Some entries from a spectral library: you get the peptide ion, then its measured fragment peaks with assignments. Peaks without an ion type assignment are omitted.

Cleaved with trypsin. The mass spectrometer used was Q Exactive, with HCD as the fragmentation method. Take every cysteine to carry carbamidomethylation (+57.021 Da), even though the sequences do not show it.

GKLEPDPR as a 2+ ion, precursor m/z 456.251
70.066(0.064) P immonium
84.045(0.034) E-18 immonium
84.082(0.095) K-17 immonium
86.097(0.123) L/I immonium
112.087(0.021) R-17 immonium
158.093(0.037) y1-17
169.097(0.024) b2-17
175.119(0.155) y1
186.124(0.150) b2
213.087(0.021) int. PD
215.139(0.020) int. LE-28
243.133(0.038) int. LE
255.144(0.026) y2-17
272.172(1.000) y2
281.198(0.053) b3-18
299.208(0.046) b3
410.240(0.026) b4-18
428.255(0.144) b4
484.253(0.049) y4
613.295(0.033) y5
640.330(0.154) b6
726.381(0.060) y6
Reliability: almost certain

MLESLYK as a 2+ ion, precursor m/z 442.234
84.045(0.083) E-18 immonium
84.082(0.169) K-17 immonium
86.097(0.771) L/I immonium
102.056(0.068) E immonium
104.053(0.955) M immonium
129.102(0.199) y1-18
130.087(0.077) y1-17
136.076(0.367) Y immonium
147.113(0.170) y1
173.129(0.043) int. SL-28
201.123(0.048) int. SL
215.139(0.036) int. LE-28
217.137(1.000) a2
243.134(0.032) int. LE
245.132(0.165) b2
310.176(0.238) y2
312.155(0.096) int. LES-18
330.166(0.093) int. LES
423.259(0.029) y3
510.293(0.157) y4
621.325(0.103) y5-18
639.336(0.559) y5
752.418(0.342) y6
Reliability: almost certain

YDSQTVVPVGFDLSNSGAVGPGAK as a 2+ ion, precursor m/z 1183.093
201.123(0.026) y2-17
216.098(0.030) int. SQ
279.098(0.030) b2
299.136(0.039) int. SQT-18
300.192(0.026) int. TVV
317.146(0.022) int. SQT
366.129(0.019) b3
372.226(0.029) y4
416.215(0.029) int. SQTV
429.247(0.101) y5
476.177(0.031) b4-18
494.189(0.051) b4
528.317(0.026) y6
577.224(0.047) b5-18
595.234(0.045) b5
656.374(0.022) y8
666.312(0.030) a6
676.294(0.178) b6-18
694.303(0.129) b6
743.404(0.027) y9
765.378(0.022) a7
775.363(0.128) b7-18
786.905(0.058) y17^2
793.373(0.081) b7
836.439(0.034) y18^2
857.451(0.023) y10
944.481(0.047) y11
1057.563(0.050) y12
1172.593(0.037) y13
1319.662(0.026) y14
1376.681(0.131) y15
1475.743(0.019) y16
1554.794(0.031) y17-18
1555.789(0.044) y17-17
1572.804(1.000) y17
1671.874(0.198) y18
1770.936(0.030) y19
1871.981(0.021) y20
Reliability: almost certain

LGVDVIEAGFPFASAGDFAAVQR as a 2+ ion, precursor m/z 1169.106
175.119(0.082) y1
213.160(0.031) int. VI
303.181(0.070) y2
314.172(0.031) int. VDV
328.187(0.038) int. DVI
371.192(0.080) int. GVDV
385.209(0.193) b4
402.247(0.058) y3
473.287(0.053) y4
484.277(0.183) b5
544.324(0.045) y5
597.364(0.062) b6
691.390(0.154) y6
726.406(0.052) b7
797.442(0.061) b8
836.453(0.032) b9-18
854.465(0.086) b9
863.438(0.075) y8
934.474(0.062) y9
973.538(0.040) a10
1001.531(0.084) b10
1021.507(0.137) y10
1092.546(0.077) y11
1239.612(0.038) y12
1336.667(1.000) y13
1483.735(0.146) y14
1540.756(0.357) y15
1611.795(0.219) y16
1740.837(0.197) y17
1853.923(0.091) y18
Reliability: highly likely

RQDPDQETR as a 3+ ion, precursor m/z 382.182
84.045(0.274) E-18 immonium
88.040(0.211) D immonium
101.072(0.160) Q immonium
102.055(0.101) E immonium
112.087(0.097) R-17 immonium
157.108(0.042) y1-18
158.093(0.092) y1-17
175.119(0.304) y1
185.093(0.062) int. DP-28
213.087(0.226) int. DP
249.127(0.048) b4^2
258.132(0.054) y4-18^2
268.139(0.052) b2-17
276.167(0.381) y2
285.167(0.180) b2
364.665(0.055) y6-17^2
387.198(0.057) y3-18
400.194(1.000) b3
405.209(0.221) y3
497.245(0.089) b4
515.261(0.055) y4-18
516.241(0.230) y4-17
533.268(0.337) y4
612.273(0.229) b5
631.269(0.043) y5-17
648.294(0.080) y5
Reliability: almost certain

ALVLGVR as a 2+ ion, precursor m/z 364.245
72.082(0.427) V immonium
86.097(1.000) L/I immonium
157.134(0.652) a2
158.092(0.032) y1-17
175.119(0.185) y1
185.129(0.466) b2
185.165(0.128) int. LV-28
213.160(0.061) int. LV
272.185(0.024) y5^2
274.187(0.016) y2
284.197(0.084) b3
314.181(0.030) y3-17
331.209(0.272) y3
427.265(0.017) y4-17
444.293(0.458) y4
543.362(0.589) y5
Reliability: highly likely